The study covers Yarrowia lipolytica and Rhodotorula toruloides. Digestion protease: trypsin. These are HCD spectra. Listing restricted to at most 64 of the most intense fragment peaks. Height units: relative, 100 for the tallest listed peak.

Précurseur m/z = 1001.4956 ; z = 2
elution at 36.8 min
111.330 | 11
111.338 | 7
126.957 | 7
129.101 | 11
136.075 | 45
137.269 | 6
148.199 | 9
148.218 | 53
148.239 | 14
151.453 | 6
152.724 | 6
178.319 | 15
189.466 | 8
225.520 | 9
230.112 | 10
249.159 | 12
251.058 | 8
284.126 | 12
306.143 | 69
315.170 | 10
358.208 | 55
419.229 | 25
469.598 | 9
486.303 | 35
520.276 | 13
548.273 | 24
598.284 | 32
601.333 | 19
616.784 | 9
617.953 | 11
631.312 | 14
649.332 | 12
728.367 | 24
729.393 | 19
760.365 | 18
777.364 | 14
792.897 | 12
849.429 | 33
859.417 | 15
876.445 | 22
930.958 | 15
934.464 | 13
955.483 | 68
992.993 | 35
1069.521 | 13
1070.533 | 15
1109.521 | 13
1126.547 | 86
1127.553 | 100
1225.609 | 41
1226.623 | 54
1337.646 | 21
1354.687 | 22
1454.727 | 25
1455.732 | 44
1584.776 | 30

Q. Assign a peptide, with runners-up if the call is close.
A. AAYLETQVGNPEGADKPNK - secure, 99%

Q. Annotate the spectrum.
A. 358.208 [y3] | 486.303 [y4] | 601.333 [y5] | 729.393 [y7] | 955.483 [y9] | 1069.521 [y10] | 1126.547 [y11] | 1225.609 [y12] | 1454.727 [y14] | 306.143 [b3] | 419.229 [b4] | 548.273 [b5] | 649.332 [b6] | 777.364 [b7] | 876.445 [b8] | 129.101 [y1-H2O] | 1109.521 [y11-NH3] | 631.312 [b6-H2O] | 760.365 [b7-NH3] | 859.417 [b8-NH3] | 1127.553 [b11-NH3] | 520.276 [a5] | 992.993 [precursor-NH3++] | 230.112 [TQ internal] | 284.126 [PEG internal] | 598.284 [PEGADK internal] | 136.075 [Y immonium] | 1070.533 [y10 13C] | 1226.623 [y12 13C]

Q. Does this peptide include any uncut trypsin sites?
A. None were missed.

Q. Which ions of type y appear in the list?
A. y3, y4, y5, y7, y9, y10, y11, y12 and y14.

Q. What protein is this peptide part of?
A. fructose-bisphosphate aldolase (FGENESH: predicted gene_7.294, A0A0K3CGG0, Rhodotorula toruloides), residues 654 to 672 (other genes whose proteins hold it: 2).

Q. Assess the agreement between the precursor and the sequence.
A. We calculate m/z 1001.4974, so the error is -1.8 ppm.